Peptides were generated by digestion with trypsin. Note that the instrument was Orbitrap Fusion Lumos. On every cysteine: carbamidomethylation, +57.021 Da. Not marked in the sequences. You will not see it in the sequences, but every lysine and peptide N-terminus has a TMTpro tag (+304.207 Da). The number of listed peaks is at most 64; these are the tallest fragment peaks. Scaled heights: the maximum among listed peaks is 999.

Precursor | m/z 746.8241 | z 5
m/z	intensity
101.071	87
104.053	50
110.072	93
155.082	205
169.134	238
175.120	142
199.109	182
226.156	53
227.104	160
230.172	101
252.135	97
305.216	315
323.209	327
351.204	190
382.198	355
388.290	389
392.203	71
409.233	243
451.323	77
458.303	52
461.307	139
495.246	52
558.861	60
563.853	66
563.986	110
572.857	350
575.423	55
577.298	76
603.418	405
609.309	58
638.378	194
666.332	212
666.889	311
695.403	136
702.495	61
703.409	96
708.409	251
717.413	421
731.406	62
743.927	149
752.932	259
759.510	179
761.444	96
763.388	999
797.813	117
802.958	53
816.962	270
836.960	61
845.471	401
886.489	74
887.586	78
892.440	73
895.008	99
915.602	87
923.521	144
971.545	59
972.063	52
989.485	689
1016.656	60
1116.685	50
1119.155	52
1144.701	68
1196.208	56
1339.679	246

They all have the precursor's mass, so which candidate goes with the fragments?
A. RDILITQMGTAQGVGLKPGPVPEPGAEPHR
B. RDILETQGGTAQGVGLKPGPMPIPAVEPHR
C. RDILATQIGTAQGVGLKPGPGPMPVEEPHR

Option A: RDILITQMGTAQGVGLKPGPVPEPGAEPHR. Ion matches (b and y): 27 for A, 4 for B and 3 for C.

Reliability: confident, 99%
Peak annotations: Imm-Q at 101.07, Imm-M at 104.05, Imm-H at 110.07, internal-PG at 155.08, y1 at 175.12, internal-PE-CO at 199.11, internal-PE at 227.10, internal-PGP at 252.14, whole tag at 305.22, internal-PGPV at 351.20, y7++ at 382.20, y3-NH3 at 392.20, y3 at 409.23, b5++ at 458.30, y9++ at 495.25, b7-H2O++ at 563.85, b7++ at 572.86, internal-PGPVPE at 577.30, internal-GLK at 603.42, y5 at 609.31, b8++ at 638.38, y6 at 666.33, b9++ at 666.89, b10-H2O++ at 708.41, b10++ at 717.41, b11-H2O++ at 743.93, b11++ at 752.93, y7 at 763.39, b17+++ at 797.81, b12++ at 816.96, b13-NH3++ at 836.96, b13++ at 845.47, y14++ at 886.49, y8 at 892.44, b14++ at 895.01, b5 at 915.60, b15++ at 923.52, y16++ at 971.55, y9 at 989.49, b6 at 1016.66, b7 at 1144.70, b17++ at 1196.21, y13 at 1339.68